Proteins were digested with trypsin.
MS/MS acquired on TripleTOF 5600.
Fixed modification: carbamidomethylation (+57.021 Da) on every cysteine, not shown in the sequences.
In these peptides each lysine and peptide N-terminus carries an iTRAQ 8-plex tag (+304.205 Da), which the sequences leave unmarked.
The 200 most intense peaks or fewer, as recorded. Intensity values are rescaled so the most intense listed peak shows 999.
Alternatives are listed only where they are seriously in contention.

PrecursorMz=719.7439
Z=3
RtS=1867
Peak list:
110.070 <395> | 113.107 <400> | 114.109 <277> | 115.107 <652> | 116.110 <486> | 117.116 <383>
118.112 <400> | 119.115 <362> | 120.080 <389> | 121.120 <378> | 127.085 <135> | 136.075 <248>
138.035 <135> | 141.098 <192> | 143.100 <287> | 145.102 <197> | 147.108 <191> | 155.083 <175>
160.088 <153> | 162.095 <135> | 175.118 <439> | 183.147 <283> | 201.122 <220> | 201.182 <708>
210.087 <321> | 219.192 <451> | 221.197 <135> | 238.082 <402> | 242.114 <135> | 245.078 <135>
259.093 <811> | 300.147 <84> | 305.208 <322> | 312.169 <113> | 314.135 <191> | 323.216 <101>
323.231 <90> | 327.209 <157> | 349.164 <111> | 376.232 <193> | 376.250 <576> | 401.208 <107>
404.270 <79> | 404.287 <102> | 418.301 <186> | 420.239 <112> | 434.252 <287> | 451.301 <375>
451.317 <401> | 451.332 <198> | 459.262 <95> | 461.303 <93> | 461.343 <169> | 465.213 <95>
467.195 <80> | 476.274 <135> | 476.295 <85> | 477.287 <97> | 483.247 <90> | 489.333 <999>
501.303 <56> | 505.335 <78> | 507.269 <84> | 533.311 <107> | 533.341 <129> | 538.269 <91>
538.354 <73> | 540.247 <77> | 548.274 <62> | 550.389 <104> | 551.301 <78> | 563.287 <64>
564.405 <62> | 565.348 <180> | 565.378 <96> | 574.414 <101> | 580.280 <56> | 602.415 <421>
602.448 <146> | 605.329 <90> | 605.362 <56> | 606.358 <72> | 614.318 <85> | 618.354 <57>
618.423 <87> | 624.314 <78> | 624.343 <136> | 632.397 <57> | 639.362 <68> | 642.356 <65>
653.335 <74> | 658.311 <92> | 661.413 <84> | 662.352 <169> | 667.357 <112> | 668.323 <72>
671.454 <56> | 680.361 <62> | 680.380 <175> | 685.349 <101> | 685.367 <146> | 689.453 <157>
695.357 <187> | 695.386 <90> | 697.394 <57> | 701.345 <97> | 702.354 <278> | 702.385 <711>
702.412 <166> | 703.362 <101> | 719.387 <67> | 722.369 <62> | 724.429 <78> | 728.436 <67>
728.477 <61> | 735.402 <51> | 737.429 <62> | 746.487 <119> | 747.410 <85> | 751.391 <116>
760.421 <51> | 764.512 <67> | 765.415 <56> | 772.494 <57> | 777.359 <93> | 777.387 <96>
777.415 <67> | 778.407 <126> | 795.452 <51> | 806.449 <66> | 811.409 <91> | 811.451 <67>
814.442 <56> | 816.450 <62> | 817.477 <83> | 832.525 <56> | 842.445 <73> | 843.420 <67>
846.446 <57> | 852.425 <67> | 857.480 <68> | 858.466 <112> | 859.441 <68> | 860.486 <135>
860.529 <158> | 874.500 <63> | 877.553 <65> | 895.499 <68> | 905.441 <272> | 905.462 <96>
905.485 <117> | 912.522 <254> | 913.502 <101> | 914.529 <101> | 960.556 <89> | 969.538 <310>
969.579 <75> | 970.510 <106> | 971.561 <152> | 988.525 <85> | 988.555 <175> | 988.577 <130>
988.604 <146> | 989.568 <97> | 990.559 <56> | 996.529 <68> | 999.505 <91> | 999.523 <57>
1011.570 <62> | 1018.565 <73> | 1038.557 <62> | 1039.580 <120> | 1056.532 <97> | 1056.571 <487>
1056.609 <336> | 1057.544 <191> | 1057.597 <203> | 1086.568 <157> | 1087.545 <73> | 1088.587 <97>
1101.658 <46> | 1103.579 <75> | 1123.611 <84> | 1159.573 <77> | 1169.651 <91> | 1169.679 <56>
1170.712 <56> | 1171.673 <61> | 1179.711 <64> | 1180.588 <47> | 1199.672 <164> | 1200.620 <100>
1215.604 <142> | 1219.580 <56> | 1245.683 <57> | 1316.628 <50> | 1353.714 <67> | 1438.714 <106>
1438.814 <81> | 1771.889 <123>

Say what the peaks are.
113.11	reporter ion
114.11	reporter ion
115.11	reporter ion
116.11	reporter ion
117.12	reporter ion
118.11	reporter ion
119.12	reporter ion
121.12	reporter ion
175.12	y(1)
242.11	internal SGP
314.14	internal PES
376.25	b(1)
459.26	y(4)-NH3
461.34	a(2)
476.27	y(4)
489.33	b(2)
574.41	a(3)
602.42	b(3)
605.33	y(5)
685.35	y(6)-NH3
689.45	b(4)
702.39	y(6)
746.49	b(5)
778.41	y(15)++
832.53	a(6)
860.53	b(6)
895.50	y(8)-NH3
912.52	y(8)
969.54	y(9)
971.56	b(7)-NH3
988.58	b(7)
1038.56	y(10)-H2O
1056.57	y(10)
1101.66	b(8)
1169.65	y(11)
1171.67	b(9)-NH3
1438.81	b(12)-NH3

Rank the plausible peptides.
ALLSGNQISGPIPESLTR, 99%

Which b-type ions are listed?
b1, b2, b3, b4, b5, b6, b7 and b8.

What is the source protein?
Leucine-rich repeat-containing N-terminal plant-type domain-containing protein (Ahy_A08g039096, A0A445BV85), residues 215 to 232; number of other genes with the same peptide: 2.